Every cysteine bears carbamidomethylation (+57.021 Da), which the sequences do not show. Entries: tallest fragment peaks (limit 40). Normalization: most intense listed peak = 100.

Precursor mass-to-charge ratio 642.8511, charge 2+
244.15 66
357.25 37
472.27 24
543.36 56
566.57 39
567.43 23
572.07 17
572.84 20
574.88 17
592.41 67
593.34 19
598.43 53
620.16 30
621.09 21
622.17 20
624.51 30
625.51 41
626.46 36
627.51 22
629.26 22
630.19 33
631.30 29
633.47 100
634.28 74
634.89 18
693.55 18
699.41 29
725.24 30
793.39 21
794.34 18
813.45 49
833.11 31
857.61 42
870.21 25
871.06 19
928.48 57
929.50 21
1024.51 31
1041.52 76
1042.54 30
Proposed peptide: WGLDNGVSVIPK
Confidence: 0.99
Modifications: none
Molecular formula: C59H93N15O17
Matched intensity: 32%
Bonds covered: 5 of 11
Protein match: NADP-dependent oxidoreductase domain-containing protein (KP509_35G065300, A0A8T2QGA6)
Species: Ceratopteris richardii
Measured neutral mass: 1283.688 Da
Order not shown by the fragments: W1-L3, G6-V7, S8-V9, I10-K12
Peak assignments:
y2 or b2	244.15
y3	357.25
b4	472.27
y5	543.36
y7	699.41
b7-NH3	725.24
y8	813.45
y9	928.48
y9 isotope	929.50
y10 or b10	1041.52

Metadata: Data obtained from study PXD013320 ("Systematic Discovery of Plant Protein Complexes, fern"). The sample is from Ceratopteris richardii. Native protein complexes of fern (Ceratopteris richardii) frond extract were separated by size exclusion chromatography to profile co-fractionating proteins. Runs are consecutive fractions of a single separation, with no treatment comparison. Proteins were digested with trypsin. The instrument in this experiment was Orbitrap Fusion. Fragment masses are of low resolution, good to about 0.5 m/z.